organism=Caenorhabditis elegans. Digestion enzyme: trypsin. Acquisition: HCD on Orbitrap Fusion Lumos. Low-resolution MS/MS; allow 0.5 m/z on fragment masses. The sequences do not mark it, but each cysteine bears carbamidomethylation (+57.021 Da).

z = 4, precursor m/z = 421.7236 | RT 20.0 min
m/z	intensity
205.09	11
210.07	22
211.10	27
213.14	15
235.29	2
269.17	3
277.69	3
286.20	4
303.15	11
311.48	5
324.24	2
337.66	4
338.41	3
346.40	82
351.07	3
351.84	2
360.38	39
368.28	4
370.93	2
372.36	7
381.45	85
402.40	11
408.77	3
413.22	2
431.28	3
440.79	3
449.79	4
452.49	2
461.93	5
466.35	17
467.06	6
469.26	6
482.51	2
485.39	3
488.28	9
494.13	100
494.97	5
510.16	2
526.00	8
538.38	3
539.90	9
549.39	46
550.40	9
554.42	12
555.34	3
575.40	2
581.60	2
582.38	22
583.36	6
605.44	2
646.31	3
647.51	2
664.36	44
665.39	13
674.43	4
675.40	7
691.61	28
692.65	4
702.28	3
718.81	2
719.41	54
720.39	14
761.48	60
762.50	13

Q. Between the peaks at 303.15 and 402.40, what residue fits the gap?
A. Gap of 99.25 observed, consistent with residue mass 99.07 for valine (V).

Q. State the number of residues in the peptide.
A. 14 amino acid residues.

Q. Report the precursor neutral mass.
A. 1682.865 Da, found by subtracting 1.00728 from the m/z and multiplying the difference by 4.

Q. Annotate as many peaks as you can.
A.
mz,ion
303.15,y2
402.40,y3
549.39,y4
664.36,y5
761.48,y6
381.45,y6++
449.79,y7++
494.13,y12+++
205.09,b2
691.61,b12++
286.20,y2-NH3
554.42,b5-H2O
550.40,y4 isotope
665.39,y5 isotope
762.50,y6 isotope

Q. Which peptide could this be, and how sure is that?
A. GFPNRTLHPDFVQR (99%)